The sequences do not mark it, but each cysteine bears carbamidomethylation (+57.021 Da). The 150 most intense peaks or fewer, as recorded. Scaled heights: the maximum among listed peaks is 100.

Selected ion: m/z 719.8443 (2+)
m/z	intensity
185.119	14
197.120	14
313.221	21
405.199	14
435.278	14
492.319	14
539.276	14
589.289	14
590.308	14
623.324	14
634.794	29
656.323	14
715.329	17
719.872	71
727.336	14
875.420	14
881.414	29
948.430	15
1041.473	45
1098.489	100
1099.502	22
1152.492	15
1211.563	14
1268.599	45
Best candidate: VAGLGCEEMGFLR - 0.99
Modifications: only the fixed ones | Chemical formula: C61H99N17O19S2 | Calculated monoisotopic mass: 1437.6745 Da | Precursor mass error: -0.3 ppm | Share of listed intensity explained: 49% | Cleavages seen: 7 of 12 | Neutral mass: 1437.674 Da | Residues the ladder does not order: V1-A2, M9-G10, F11-R13
Marked peaks: y3 (435.278) | y5 (623.324) | y11++ (634.794) | y7 (881.414) | y8 (1041.473) | y9 (1098.489) | y10 (1211.563) | y11 (1268.599)

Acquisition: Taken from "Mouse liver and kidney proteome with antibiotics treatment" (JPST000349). Species of origin: Mus musculus. Recorded for this sample: material: liver. Cleavage enzyme: trypsin. Source instrument: TripleTOF 5600.